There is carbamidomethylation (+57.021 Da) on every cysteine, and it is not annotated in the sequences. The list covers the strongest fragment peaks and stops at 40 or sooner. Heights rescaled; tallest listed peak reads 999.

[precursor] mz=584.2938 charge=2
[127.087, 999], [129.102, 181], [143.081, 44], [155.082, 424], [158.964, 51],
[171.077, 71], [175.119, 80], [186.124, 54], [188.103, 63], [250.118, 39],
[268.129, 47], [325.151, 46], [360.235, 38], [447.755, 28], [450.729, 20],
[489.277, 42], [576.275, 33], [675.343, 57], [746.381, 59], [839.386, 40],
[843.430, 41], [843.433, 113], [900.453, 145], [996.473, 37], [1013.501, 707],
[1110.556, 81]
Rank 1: GPP(+15.99)GEAGPKGER
Confidence: probable
Formula: C48H78N16O18
Calculated mass: 1166.5680 Da
Precursor error: +4.3 ppm
Intensity explained: 83%
Bonds covered: 6 of 11
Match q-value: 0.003
From protein: Collagen alpha-1(IX) chain (COL9A1, A0A5F5PXM9)
Observed mass: 1166.573 Da
Residues whose order the peaks leave open: E5-P8, K9-E11
Explained peaks: 127.087 is a2 | 143.081 is internal P(+15.99)G-28 | 155.082 is b2 | 171.077 is internal P(+15.99)G | 175.119 is y1 | 186.124 is internal KG | 250.118 is b3-18 | 268.129 is b3 | 325.151 is b4 | 450.729 is y9^2 | 489.277 is y4 | 843.433 is y8 | 900.453 is y9 | 996.473 is y10-17 | 1013.501 is y10 | 1110.556 is y11

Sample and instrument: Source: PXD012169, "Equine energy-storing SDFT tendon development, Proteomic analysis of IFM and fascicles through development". Sample source (organism): Equus caballus. Sample conditions: material: superficial digital flexor tendon fascicles. The digest was prepared with trypsin. Spectrometer: Q Exactive.